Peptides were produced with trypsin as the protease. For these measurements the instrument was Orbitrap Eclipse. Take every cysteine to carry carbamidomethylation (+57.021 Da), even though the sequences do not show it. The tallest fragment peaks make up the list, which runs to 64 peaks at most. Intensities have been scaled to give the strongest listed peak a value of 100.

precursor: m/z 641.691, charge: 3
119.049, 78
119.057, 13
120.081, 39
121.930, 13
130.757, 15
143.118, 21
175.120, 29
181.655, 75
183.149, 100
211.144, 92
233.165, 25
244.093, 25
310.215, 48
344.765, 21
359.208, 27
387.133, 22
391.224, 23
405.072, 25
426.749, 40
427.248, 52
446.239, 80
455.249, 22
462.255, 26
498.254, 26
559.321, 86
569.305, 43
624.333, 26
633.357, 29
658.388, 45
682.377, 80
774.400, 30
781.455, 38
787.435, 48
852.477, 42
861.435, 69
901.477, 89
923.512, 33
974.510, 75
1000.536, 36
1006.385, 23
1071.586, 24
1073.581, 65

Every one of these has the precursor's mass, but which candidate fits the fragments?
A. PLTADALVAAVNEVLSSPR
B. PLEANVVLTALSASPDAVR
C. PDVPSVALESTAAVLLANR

A - PLTADALVAAVNEVLSSPR. Matching the b and y ions to the spectrum gives 15 for A, 3 for B and 1 for C.

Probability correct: 0.99
Ions assigned: y1 (175.120), a2 (183.149), b2 (211.144), internal NE (244.093), y3 (359.208), y4 (446.239), b5 (498.254), y5 (559.321), y6 (658.388), b7 (682.377), b8 (781.455), y7 (787.435), b9 (852.477), y8 (901.477), b10 (923.512), y9 (1000.536), y10 (1071.586)